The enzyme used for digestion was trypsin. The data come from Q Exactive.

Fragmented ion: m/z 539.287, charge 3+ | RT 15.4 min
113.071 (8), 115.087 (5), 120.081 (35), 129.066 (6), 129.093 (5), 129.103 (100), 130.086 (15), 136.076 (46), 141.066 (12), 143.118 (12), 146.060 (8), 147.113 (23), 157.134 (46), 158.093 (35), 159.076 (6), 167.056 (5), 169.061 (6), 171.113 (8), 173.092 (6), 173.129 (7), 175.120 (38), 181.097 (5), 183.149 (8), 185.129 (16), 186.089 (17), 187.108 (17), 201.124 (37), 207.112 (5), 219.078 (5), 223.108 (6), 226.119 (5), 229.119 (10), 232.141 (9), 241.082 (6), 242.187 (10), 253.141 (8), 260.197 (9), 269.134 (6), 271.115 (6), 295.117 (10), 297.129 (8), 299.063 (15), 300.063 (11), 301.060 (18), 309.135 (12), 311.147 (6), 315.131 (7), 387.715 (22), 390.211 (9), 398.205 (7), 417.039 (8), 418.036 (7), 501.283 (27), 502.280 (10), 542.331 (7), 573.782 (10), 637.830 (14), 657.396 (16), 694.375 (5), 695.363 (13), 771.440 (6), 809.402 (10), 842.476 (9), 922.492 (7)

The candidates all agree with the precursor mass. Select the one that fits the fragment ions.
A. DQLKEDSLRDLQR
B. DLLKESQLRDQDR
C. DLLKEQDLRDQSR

C, DLLKEQDLRDQSR. Matching b and y ions: 1 for A, 5 for B and 7 for C.

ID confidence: 0.99
Peak labels:
158.09  y1-NH3
175.12  y1
201.12  a2
229.12  b2
387.72  y6²⁺
390.21  y3
573.78  y9²⁺
637.83  y10²⁺
694.38  y11²⁺